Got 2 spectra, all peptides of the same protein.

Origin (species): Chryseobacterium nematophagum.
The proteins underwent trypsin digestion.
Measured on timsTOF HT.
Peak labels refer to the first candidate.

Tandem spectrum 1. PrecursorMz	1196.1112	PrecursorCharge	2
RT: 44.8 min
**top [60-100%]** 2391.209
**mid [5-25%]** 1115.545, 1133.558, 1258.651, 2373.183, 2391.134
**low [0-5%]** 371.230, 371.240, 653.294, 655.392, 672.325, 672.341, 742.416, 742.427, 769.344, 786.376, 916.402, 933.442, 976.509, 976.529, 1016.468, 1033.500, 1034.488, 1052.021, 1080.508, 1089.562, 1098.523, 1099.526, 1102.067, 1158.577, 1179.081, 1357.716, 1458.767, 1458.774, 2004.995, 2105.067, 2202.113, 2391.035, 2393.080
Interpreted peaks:
- 371.24: y3 +PVR
- 655.39: y6 +GNL
- 742.42: y7 +S
- 976.53: y9 +AY
- 1258.65: y12 +PAN
- 1357.72: y13 +V
- 1458.77: y14 +T
- 2005.00: y19
- 1102.07: y21^2+ +VV
- 672.33: b7
- 786.38: b8 +N
- 933.44: b9 +F
- 1034.49: b10 +T
- 1133.56: b11 +V
- 769.34: b8-17
- 916.40: b9-17
- 1016.47: b10-18
- 1115.55: b11-18
- 2391.21: prec
Top hit: TSVVGNNNFTVPANAYSGNLPVR (99%)

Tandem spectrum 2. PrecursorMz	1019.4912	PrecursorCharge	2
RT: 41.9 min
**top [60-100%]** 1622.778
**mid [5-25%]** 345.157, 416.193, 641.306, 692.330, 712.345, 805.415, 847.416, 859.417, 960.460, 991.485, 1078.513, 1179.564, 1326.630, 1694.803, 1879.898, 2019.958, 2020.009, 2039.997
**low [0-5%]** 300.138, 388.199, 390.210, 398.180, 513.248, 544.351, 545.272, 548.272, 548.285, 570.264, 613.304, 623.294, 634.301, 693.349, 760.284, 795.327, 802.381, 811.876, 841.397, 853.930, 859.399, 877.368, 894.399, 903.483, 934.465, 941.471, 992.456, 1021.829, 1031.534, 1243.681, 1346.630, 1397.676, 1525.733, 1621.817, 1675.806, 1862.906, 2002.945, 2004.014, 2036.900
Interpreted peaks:
- 390.21: y4
- 548.29: y6 +GT
- 692.33: y8 +GS
- 805.42: y9 +I
- 934.47: y10 +Q(deam)
- 991.49: y11 +G
- 1078.51: y12 +S
- 1179.56: y13 +T
- 1326.63: y14 +F
- 1397.68: y15 +A
- 1525.73: y17 +GA
- 1622.78: y18 +P
- 847.42: y19^2+ +A
- 1879.90: y20 +W
- 345.16: b3 +SAW
- 416.19: b4 +A
- 513.25: b5 +P
- 570.26: b6 +G
- 641.31: b7 +A
- 712.35: b8 +A
- 859.42: b9 +F
- 960.46: b10 +T
- 1346.63: b14
- 1675.81: y19-18
- 398.18: b4-18
- 623.29: b7-18
- 841.40: b9-18
- 388.20: a4
- 545.27: int. PGAAFT
Top hit: SAWAPGAAFTSGQ(deam)IGSGTGTGR (99%)

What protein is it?
T9SS C-terminal target domain-containing protein (D1632_17425, A0A3M7L956).